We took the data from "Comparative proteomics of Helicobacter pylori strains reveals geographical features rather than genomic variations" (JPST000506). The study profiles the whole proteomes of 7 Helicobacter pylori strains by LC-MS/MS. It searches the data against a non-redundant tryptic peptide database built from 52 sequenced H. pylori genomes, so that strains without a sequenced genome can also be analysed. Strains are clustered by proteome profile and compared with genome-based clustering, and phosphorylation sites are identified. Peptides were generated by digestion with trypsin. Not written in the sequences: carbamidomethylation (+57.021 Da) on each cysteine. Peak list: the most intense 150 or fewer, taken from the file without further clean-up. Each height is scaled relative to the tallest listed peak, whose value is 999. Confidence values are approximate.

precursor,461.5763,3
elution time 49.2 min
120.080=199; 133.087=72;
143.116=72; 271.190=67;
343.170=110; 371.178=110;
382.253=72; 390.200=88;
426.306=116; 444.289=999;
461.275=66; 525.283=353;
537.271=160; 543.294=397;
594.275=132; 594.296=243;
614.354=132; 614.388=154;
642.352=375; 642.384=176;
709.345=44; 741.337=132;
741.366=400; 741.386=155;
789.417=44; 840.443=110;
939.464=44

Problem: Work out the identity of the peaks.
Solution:
* 120.080 = immonium F
* 343.170 = b3+
* 371.178 = y6++
* 390.200 = y3+
* 525.283 = b5-H2O+
* 537.271 = y4+
* 543.294 = b5+
* 594.296 = y5+
* 642.352 = b6+
* 741.366 = y6+
* 789.417 = b7+
* 840.443 = y7+

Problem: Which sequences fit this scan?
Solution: RADLSVFGFNEK
Certainty: 98%

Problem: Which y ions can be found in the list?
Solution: y3, y4, y5, y6 and y7.